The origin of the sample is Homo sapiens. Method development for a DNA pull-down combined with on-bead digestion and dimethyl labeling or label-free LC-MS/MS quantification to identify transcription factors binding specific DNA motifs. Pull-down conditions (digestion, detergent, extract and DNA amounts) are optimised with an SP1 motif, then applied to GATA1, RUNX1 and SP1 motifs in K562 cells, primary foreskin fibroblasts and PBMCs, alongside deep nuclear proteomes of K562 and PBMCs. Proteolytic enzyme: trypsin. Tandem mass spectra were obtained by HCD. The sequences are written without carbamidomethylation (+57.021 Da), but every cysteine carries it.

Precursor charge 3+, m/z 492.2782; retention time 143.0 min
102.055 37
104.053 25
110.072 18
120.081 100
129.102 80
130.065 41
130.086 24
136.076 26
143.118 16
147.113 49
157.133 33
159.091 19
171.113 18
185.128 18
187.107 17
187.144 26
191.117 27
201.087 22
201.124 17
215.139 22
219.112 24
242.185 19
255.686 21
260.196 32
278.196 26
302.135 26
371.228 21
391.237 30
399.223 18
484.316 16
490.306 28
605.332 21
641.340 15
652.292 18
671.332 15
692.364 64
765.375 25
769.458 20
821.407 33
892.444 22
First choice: LKEIVAESDVMLK
How sure: 99%
Molecular formula: C65H115N15O21S | Matched intensity: 47% | Bond coverage: 11 of 12 | Protein match: Cytosolic 5'-nucleotidase 3A (NT5C3A, Q9H0P0) | Protein positions: 170-182 | Measured neutral mass: 1473.813 Da | Order not shown by the fragments: L1-K2
Peaks accounted for: {"y1": 147.113, "y2": 260.196, "y3": 391.237, "y4": 490.306, "y5": 605.332, "y6": 692.364, "y7": 821.407, "y8": 892.444, "b2": 242.185, "b3": 371.228, "b4": 484.316, "y1-H2O": 129.102, "y1-NH3": 130.086, "SDV internal": 302.135, "immonium E": 102.055, "immonium M": 104.053}